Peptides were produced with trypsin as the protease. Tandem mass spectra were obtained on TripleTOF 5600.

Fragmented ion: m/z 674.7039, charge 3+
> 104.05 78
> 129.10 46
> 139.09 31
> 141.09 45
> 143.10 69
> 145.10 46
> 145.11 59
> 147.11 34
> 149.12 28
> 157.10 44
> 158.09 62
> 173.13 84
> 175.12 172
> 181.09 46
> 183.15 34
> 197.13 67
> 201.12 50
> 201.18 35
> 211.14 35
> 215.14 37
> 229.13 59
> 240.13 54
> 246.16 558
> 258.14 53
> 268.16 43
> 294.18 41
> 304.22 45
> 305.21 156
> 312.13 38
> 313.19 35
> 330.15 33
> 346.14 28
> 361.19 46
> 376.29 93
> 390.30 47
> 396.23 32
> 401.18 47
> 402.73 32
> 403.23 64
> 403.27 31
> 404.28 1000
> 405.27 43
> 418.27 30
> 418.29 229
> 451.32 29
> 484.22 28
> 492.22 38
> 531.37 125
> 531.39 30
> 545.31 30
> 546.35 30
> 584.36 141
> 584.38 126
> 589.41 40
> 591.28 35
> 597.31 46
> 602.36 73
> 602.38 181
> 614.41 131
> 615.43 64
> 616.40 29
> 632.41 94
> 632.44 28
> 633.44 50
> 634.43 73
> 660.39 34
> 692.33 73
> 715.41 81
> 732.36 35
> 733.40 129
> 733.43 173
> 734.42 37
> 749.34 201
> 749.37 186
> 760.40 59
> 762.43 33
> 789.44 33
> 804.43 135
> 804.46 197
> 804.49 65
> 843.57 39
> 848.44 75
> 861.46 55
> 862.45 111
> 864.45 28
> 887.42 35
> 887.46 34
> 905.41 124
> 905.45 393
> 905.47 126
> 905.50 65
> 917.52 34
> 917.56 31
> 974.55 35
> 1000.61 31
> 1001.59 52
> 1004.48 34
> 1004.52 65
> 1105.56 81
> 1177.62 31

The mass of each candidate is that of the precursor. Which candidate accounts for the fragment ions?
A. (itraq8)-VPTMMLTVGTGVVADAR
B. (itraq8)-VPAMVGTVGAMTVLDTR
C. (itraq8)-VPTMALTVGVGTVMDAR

Answer: C

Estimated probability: 99%
Ions assigned: y1+ 175.12, y2+ 246.16, y3+ 361.19, y3++ 181.09, y4+ 492.22, y5+ 591.28, y6+ 692.33, y7+ 749.37, y8+ 848.44, y9+ 905.45, y10+ 1004.52, y11+ 1105.56, b1+ 404.28, b3+ 602.38, b4+ 733.43, b5+ 804.46, b6+ 917.56, y1-NH3+ 158.09, y2-NH3+ 229.13, y9-H2O+ 887.46, b3-H2O+ 584.38, b4-H2O+ 715.41, a1+ 376.29, VG-CO internal 129.10, VG internal 157.10, TV-CO internal 173.13, LT-H2O internal 197.13, TV internal 201.12, LT internal 215.14, TVG-H2O internal 240.13, TVG internal 258.14, VGVG internal 313.19, PTM internal 330.15, VMD internal 346.14, PTMA internal 401.18, imm(M) 104.05, whole tag 305.21